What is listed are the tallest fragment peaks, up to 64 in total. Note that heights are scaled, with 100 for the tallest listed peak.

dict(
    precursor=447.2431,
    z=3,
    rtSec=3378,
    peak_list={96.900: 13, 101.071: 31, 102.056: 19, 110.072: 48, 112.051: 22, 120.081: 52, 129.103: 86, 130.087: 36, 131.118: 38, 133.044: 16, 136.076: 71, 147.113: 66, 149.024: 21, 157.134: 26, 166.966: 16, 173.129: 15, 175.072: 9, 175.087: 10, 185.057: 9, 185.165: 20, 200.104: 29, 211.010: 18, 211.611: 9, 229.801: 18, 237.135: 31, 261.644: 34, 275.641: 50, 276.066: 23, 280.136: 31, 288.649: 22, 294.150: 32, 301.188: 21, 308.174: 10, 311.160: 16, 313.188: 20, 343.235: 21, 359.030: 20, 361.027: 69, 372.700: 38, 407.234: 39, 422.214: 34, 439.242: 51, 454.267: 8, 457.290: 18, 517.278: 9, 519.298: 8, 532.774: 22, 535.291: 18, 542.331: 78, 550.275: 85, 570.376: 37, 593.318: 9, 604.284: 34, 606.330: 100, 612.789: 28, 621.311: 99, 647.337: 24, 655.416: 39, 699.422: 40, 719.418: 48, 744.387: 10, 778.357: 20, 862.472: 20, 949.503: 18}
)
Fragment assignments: 101.07 is imm Q, 110.07 is imm H, 129.10 is y1-H2O, 130.09 is y1-NH3, 147.11 is y1, 211.61 is b4++, 237.14 is b2, 275.64 is b5++, 294.15 is y2, 308.17 is b3, 311.16 is b6++, 313.19 is internal QAI, 343.24 is y3-CH4SO, 407.23 is y3, 422.21 is b4, 517.28 is y4-H2O, 535.29 is y4, 542.33 is y5-CH4SO, 550.28 is b5, 593.32 is a6, 604.28 is b6-NH3, 606.33 is y5, 621.31 is b6, 655.42 is y6-CH4SO, 719.42 is y6
Proposed sequence: VHANQAIAQLM(+15.99)K (confidence 0.99)
PTMs: oxidation on M11
Elemental formula: C57H98N18O17S
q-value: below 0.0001
From protein: Bile acid-CoA:amino acid N-acyltransferase (Baat, Q91X34)
Organism: Mus musculus
Precursor neutral mass: 1338.707 Da
Order taken from the database: V1-H2

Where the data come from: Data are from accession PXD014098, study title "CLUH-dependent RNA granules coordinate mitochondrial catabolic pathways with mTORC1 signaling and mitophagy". Derived from Mus musculus. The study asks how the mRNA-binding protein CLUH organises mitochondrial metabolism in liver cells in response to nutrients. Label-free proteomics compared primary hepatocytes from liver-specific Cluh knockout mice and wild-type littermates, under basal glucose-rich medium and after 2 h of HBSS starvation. Sample conditions: material: primary hepatocytes; genotype: liver-specific Cluh knockout. Proteins were subjected to digestion with trypsin. Fragment spectra were generated by HCD and measured on Q Exactive.